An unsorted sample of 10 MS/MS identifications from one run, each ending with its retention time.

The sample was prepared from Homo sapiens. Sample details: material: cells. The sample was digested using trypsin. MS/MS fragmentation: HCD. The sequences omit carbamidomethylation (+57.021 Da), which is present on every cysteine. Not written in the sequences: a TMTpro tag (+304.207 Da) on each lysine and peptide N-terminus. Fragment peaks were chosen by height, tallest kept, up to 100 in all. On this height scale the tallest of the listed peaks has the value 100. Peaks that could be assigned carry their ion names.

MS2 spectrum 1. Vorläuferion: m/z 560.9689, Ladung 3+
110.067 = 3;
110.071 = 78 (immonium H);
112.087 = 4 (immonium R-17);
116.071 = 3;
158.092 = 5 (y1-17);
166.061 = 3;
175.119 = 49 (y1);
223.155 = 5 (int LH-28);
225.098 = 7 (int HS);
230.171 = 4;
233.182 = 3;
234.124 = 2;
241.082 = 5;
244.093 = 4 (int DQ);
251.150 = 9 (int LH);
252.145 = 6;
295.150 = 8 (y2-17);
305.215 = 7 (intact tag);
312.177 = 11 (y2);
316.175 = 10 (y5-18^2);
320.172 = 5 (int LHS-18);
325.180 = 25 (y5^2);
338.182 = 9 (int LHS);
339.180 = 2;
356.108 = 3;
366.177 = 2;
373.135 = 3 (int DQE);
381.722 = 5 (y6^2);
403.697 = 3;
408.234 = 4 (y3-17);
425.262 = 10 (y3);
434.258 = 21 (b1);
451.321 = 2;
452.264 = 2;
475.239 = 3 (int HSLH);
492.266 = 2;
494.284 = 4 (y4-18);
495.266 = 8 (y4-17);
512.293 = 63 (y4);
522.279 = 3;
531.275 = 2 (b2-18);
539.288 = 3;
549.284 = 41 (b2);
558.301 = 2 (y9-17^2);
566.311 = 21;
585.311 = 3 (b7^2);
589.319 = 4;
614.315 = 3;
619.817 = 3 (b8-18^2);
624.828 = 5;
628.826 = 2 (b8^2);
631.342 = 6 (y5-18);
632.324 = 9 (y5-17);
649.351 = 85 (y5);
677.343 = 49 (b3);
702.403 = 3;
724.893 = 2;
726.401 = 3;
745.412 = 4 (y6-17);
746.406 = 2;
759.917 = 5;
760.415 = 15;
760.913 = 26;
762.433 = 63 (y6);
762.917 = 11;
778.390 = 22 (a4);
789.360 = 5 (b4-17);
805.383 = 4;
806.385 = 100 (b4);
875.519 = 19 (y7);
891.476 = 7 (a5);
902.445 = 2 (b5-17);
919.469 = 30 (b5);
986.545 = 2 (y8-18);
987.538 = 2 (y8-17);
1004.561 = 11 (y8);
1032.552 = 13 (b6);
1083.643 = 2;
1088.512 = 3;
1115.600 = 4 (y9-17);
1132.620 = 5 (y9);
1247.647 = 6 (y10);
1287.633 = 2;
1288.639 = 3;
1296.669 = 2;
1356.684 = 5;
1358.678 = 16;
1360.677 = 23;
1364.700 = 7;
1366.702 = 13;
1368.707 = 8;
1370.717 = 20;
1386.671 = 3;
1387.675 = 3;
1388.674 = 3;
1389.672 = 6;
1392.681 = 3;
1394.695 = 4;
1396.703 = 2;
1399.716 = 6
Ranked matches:
- EDQEILHSLHR [confident]
RT (min): 26.8

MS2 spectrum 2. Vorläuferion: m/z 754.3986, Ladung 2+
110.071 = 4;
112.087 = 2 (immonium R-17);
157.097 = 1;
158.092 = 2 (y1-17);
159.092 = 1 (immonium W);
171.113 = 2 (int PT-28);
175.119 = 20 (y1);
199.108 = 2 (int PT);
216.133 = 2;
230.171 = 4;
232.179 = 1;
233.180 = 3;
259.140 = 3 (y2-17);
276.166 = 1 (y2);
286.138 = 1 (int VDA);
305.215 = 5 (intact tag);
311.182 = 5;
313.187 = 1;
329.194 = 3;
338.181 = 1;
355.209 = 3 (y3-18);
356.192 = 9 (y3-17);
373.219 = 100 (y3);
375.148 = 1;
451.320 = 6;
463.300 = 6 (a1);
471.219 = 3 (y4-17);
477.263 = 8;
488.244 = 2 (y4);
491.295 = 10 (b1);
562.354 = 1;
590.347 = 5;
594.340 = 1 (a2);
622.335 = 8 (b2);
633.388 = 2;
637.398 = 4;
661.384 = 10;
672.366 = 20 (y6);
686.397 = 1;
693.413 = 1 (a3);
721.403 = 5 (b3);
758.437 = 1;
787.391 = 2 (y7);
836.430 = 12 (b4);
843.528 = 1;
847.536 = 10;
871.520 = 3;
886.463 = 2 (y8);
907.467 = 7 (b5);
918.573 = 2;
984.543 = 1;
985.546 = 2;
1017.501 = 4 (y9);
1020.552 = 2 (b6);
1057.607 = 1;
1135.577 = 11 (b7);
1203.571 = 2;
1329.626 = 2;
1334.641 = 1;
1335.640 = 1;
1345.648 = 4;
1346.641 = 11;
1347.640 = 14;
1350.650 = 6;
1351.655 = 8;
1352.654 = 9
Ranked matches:
- WMVDAIDPTR [confident]
Likely co-fragmented peptide: GDLAPLWK/2 at m/z 754.46, with 451.320 y1, 477.263 b2, 590.347 b3, 637.398 y2, 661.384 b4, 758.437 b5, 847.536 y4, 871.520 b6, 918.573 y5
RT (min): 66.9

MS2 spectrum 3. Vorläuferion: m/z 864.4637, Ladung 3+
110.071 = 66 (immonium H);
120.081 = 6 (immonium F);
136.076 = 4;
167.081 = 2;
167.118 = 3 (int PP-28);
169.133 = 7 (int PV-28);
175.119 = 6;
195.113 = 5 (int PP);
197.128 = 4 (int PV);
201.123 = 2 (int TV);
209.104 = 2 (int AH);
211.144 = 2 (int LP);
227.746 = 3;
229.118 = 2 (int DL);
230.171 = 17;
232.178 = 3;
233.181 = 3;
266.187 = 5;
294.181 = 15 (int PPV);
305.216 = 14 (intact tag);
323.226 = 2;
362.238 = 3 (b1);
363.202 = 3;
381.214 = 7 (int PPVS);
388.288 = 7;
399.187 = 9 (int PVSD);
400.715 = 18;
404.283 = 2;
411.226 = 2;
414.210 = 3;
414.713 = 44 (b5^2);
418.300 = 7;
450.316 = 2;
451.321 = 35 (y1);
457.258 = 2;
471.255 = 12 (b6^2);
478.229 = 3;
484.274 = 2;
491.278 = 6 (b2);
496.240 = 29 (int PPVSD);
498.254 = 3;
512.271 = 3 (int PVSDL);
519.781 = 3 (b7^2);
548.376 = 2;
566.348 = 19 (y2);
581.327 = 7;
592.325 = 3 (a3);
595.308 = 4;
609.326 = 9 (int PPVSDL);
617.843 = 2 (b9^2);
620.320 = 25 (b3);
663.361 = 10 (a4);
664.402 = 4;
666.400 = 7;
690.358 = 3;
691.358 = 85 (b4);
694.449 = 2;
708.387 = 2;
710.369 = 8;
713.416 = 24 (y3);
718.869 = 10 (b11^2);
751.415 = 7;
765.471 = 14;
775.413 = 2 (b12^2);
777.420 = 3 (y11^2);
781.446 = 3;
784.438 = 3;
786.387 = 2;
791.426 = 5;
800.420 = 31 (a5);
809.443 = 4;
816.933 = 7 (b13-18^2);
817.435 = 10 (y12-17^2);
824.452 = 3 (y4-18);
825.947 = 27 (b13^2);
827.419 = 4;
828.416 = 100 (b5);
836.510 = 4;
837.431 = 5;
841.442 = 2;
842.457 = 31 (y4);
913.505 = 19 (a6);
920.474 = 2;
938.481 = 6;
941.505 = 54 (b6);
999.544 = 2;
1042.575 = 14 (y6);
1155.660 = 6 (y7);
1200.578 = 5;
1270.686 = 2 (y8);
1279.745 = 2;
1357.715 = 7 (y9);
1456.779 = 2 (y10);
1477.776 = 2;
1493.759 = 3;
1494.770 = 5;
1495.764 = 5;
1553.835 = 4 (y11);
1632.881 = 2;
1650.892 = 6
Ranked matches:
- GEEAHLPPVSDLTVEFDK [confident]
RT (min): 76.6

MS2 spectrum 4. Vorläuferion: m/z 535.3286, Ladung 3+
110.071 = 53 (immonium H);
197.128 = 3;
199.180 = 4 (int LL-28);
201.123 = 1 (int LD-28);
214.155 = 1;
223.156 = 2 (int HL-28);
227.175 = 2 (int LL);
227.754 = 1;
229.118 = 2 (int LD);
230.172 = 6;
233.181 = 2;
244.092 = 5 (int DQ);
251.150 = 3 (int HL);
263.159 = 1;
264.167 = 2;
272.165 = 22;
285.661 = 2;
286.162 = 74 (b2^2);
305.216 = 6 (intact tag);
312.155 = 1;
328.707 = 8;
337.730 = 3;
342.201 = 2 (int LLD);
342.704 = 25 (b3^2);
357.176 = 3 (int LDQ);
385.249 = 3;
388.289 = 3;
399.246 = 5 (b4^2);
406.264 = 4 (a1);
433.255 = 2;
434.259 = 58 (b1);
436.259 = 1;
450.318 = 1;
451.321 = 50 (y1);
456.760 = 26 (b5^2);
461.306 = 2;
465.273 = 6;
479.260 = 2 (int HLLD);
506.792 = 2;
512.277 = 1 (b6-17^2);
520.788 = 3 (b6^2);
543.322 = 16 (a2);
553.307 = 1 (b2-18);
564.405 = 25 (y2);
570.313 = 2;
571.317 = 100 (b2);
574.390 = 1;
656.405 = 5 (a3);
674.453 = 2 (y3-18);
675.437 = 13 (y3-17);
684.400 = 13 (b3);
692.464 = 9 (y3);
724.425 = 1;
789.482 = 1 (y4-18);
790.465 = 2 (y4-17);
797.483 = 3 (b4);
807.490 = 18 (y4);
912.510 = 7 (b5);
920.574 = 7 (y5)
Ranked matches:
- EHLLDQLK [confident]
RT (min): 45.0

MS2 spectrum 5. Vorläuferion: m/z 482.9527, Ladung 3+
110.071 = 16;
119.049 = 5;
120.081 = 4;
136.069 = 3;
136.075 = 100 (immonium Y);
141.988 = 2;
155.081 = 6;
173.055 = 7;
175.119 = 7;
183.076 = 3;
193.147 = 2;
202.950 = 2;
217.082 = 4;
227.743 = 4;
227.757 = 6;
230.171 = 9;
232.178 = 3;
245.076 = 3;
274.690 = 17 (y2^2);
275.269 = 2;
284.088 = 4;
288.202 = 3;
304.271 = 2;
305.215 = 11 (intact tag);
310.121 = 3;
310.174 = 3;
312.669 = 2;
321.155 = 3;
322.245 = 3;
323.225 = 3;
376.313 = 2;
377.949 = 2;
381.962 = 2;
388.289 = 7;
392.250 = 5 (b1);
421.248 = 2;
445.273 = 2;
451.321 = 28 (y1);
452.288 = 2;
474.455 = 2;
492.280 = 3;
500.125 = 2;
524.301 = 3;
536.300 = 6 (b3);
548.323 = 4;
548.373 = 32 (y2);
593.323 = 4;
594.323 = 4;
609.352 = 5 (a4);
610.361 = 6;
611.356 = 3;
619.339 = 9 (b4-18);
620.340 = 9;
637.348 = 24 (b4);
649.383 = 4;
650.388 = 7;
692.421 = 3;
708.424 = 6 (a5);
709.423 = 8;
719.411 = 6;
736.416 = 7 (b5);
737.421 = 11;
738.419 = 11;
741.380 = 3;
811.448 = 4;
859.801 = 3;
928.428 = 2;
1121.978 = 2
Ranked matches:
- SSGTVYPK [confident]
RT (min): 20.8

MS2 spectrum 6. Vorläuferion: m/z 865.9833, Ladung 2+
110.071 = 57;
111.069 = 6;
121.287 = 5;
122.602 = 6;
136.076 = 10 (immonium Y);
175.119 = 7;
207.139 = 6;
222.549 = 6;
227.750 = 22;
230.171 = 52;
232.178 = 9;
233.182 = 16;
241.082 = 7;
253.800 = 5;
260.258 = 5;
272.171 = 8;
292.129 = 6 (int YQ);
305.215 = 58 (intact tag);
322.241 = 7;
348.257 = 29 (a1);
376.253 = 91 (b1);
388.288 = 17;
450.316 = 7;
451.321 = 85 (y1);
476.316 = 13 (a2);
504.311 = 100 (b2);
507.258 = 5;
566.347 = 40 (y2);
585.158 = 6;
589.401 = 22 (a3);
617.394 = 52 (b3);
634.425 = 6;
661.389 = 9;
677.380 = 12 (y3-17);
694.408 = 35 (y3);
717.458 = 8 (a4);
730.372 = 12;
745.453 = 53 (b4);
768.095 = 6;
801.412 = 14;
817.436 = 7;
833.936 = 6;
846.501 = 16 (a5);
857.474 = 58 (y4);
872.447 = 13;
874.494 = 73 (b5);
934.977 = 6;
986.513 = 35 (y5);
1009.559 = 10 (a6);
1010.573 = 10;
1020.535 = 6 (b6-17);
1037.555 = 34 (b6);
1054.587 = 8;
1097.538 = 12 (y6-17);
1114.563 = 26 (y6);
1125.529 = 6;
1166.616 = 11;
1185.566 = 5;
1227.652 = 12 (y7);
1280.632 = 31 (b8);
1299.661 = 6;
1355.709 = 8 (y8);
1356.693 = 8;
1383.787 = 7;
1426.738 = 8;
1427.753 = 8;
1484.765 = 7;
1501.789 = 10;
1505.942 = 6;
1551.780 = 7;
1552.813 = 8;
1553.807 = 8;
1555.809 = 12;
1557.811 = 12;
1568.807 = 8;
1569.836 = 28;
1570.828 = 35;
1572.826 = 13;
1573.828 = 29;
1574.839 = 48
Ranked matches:
- AQLQEYQDK [confident]
RT (min): 26.9

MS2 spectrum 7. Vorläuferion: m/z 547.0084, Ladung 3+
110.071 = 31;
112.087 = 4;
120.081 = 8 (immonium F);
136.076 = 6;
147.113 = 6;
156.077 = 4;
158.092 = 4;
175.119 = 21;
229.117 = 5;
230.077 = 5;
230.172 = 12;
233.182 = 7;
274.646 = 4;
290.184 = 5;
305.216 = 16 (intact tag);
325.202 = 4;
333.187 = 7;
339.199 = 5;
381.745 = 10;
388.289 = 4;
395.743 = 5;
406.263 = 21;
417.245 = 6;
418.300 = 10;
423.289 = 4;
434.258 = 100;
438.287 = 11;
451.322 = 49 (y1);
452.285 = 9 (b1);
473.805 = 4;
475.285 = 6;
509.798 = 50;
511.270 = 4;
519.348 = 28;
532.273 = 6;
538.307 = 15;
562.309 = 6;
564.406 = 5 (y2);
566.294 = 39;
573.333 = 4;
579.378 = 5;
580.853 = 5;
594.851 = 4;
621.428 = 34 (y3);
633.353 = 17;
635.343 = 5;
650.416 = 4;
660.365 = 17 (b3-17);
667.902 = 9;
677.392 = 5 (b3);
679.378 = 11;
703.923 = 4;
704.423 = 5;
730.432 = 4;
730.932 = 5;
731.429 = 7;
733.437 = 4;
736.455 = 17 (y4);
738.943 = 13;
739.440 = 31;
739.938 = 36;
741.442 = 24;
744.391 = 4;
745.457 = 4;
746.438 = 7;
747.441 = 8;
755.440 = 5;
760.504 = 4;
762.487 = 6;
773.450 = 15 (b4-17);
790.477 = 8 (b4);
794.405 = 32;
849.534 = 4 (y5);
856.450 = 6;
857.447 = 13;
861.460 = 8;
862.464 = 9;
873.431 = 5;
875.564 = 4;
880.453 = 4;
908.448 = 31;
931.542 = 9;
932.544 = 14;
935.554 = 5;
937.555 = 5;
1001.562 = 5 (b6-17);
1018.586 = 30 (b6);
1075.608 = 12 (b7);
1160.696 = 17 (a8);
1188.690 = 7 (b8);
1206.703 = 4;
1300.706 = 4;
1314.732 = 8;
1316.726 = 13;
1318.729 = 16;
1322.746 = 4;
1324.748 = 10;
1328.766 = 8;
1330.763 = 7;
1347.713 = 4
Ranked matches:
- FQPLLDGLK [confident]
RT (min): 40.5

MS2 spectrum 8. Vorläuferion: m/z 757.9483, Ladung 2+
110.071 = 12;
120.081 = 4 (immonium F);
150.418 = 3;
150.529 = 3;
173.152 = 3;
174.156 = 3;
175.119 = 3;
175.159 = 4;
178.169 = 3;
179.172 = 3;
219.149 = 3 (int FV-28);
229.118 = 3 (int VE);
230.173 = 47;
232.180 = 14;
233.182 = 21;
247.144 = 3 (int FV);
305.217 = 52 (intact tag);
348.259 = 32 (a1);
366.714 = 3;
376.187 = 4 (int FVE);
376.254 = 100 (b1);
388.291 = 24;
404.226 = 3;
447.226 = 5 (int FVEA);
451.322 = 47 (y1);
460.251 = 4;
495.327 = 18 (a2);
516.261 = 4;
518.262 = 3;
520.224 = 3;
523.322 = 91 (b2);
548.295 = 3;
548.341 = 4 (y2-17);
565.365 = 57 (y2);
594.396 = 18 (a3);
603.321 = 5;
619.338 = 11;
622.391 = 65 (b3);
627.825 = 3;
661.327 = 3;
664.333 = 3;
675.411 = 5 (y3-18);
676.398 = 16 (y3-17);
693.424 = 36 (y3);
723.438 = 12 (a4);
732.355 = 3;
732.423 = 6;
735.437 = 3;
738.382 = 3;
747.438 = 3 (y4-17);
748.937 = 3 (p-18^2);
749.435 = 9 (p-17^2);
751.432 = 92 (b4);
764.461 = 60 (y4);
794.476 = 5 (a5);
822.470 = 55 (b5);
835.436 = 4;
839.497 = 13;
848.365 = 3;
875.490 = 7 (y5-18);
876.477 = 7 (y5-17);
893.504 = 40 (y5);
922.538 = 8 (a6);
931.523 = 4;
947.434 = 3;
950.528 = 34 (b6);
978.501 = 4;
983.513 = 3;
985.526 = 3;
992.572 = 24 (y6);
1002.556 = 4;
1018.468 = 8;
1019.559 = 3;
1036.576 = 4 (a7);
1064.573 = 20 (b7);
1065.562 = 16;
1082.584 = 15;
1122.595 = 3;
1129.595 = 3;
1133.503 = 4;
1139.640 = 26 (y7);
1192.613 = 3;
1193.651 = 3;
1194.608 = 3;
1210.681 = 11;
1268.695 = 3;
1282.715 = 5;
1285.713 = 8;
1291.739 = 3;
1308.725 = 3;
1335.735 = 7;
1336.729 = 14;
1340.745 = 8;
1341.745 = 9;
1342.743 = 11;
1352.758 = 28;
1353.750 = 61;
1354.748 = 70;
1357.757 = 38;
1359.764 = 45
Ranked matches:
- AFVEAQNK [confident]
Likely co-fragmented peptide: NEAIQAAHDAVAQEGQCR/3 at m/z 758.04, with 175.119 y1, 619.338 b3, 732.423 b4, 848.365 y7, 931.523 b6, 947.434 y8, 1002.556 b7, 1133.503 y10
RT (min): 29.9

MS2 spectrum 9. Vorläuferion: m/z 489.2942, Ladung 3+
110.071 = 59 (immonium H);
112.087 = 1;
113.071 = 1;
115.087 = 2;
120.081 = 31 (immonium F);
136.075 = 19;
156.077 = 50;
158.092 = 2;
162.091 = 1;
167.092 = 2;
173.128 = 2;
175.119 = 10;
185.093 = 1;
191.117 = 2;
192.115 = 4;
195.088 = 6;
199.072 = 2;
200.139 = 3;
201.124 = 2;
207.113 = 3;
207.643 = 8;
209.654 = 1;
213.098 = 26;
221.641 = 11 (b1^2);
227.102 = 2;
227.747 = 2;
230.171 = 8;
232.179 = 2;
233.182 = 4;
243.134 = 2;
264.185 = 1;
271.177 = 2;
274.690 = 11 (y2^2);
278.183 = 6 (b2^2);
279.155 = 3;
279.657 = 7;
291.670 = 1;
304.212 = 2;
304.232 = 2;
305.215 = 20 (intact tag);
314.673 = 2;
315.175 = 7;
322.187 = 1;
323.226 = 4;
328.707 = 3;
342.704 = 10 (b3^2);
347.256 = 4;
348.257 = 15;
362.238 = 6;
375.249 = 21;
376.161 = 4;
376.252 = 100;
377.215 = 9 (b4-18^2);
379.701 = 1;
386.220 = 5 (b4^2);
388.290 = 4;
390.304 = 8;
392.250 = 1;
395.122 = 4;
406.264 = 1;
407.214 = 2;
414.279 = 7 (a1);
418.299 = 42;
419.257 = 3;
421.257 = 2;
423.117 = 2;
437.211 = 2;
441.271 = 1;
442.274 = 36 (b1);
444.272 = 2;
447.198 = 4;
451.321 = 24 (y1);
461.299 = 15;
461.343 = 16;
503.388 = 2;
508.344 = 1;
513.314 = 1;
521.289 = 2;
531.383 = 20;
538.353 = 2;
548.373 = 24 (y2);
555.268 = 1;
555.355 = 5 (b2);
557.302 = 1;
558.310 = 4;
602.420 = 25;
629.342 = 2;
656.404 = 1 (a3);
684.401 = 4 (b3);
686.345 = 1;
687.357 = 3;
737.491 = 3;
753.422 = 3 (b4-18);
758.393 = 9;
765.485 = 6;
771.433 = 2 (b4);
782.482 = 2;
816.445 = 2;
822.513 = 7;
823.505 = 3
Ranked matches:
- HLESFPK [probable]
RT (min): 30.7

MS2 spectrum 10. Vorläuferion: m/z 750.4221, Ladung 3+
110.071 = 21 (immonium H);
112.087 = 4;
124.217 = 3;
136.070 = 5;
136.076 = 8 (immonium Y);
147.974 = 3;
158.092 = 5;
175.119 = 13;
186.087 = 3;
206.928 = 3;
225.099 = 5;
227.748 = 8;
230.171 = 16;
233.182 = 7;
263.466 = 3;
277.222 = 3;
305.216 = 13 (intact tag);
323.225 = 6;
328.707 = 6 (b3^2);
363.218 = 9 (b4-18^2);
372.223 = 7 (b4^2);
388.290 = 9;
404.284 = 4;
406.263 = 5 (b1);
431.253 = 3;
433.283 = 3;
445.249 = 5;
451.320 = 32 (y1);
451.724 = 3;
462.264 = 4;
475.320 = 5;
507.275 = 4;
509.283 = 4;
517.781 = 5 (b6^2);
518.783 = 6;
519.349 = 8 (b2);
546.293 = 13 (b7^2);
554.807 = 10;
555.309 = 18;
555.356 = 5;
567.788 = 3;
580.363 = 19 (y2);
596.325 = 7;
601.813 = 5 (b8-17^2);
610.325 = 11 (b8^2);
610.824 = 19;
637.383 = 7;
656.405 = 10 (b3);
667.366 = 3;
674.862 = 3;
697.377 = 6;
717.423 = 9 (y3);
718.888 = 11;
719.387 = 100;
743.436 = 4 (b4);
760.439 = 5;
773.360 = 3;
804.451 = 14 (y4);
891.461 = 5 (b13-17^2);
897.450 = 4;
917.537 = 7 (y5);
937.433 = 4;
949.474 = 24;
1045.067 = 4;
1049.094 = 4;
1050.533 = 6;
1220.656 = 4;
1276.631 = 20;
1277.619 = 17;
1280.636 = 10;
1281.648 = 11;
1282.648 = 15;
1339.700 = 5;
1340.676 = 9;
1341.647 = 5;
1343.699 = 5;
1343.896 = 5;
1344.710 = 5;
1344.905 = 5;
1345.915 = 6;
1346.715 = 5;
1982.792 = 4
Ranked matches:
- TIHSYQGQIISHEK [confident]
RT (min): 25.8